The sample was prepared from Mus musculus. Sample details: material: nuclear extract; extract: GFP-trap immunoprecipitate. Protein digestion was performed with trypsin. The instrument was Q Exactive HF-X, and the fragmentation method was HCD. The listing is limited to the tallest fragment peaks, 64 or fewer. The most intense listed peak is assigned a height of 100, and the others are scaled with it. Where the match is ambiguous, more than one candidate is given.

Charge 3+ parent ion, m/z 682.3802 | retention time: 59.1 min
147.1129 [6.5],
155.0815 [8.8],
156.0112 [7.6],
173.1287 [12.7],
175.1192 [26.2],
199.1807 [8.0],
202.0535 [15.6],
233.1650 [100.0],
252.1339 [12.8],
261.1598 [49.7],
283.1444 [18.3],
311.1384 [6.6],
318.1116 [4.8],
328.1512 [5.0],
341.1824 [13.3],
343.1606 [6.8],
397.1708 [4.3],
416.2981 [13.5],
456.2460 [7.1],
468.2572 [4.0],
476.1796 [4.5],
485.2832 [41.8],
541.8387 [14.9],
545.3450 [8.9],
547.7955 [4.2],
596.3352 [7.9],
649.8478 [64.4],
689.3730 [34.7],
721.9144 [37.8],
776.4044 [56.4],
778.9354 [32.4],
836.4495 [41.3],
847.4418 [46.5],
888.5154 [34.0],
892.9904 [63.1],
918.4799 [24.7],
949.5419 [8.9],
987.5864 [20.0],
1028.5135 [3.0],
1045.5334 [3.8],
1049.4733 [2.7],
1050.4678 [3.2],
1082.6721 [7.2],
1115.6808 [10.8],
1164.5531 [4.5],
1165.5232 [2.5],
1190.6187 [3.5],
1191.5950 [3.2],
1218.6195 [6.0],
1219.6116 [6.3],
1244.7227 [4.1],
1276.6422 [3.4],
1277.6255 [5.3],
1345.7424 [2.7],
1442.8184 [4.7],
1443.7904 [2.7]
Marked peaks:
ion	m/z
a2	233.1650
y15(2+)	892.9904
b2	261.1598
y14(2+)	836.4495
y12(2+)	721.9144
y7	888.5154
y13(2+)	778.9354
y8	987.5864
y3	416.2981
y9	1115.6808
y16(2+)	949.5419
y4	545.3450
internal LIDN	456.2460
internal IDN	343.1606
y1	147.1129
internal PTE	328.1512
y12	1442.8184
y10	1244.7227
Top candidate: FLIDNPTEKVTEIELRK 0.99
Formula: C92H153N23O29
Theoretical neutral mass: 2044.1205 Da
Precursor mass error: -0.8 ppm
Bond coverage: 12 of 16
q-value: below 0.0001
From protein: Cleavage and polyadenylation specificity factor subunit 2 (Cpsf2, O35218)
Order taken from the database: P6-T7, T11-I13, L15-R16